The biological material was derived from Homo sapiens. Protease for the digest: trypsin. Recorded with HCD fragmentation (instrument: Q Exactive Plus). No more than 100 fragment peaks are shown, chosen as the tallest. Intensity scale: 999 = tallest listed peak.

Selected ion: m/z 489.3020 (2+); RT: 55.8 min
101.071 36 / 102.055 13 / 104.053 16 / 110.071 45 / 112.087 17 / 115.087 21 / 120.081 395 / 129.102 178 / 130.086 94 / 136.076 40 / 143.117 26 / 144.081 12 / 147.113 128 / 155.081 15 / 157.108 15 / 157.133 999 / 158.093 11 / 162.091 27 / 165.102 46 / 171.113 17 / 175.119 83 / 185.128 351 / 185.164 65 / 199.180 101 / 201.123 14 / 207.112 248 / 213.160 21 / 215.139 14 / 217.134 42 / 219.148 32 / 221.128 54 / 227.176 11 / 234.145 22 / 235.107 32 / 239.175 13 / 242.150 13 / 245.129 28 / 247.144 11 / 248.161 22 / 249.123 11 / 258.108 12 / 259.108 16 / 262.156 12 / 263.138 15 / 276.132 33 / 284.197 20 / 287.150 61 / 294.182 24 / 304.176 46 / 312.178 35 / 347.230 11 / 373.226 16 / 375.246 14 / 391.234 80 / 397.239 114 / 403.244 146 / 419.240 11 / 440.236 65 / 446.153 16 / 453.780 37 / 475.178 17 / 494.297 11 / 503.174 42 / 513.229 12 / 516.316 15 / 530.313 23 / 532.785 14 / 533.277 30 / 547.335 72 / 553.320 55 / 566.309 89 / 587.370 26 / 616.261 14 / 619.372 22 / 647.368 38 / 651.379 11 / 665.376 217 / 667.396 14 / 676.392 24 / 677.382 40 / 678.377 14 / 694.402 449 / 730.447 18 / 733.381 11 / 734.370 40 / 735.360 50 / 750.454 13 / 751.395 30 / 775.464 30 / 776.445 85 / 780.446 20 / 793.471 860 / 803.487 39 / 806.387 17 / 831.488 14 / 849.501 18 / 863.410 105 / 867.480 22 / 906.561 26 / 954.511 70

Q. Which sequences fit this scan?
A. AIVFRPFK (confidence 99%)

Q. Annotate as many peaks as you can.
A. R-NH3 immonium at 112.087, F immonium at 120.081, y1-H2O at 129.102, y1-NH3 at 130.086, y1 at 147.113, a2 at 157.133, b2 at 185.128, int. IV-CO at 185.164, int. IV at 213.160, int. PF-CO at 217.134, int. VF-CO at 219.148, int. PF at 245.129, int. VF at 247.144, b3 at 284.197, y2 at 294.182, int. FR at 304.176, y3-H2O at 373.226, y3 at 391.234, y6^2 at 397.239, int. VFR at 403.244, y7^2 at 453.780, y4-NH3 at 530.313, y4 at 547.335, b5 at 587.370, b6-NH3 at 667.396, y5-NH3 at 677.382, y5 at 694.402, y6-NH3 at 776.445, y6 at 793.471, a7 at 803.487, b7 at 831.488, y7 at 906.561
Apparently also in the isolation window: SFFQSSNLIQHR/3 at m/z 488.58, with y1 at 175.119, b2 at 235.107, y2 at 312.178, y3 at 440.236, y4 at 553.320, y6 at 780.446, y7 at 867.480, y8 at 954.511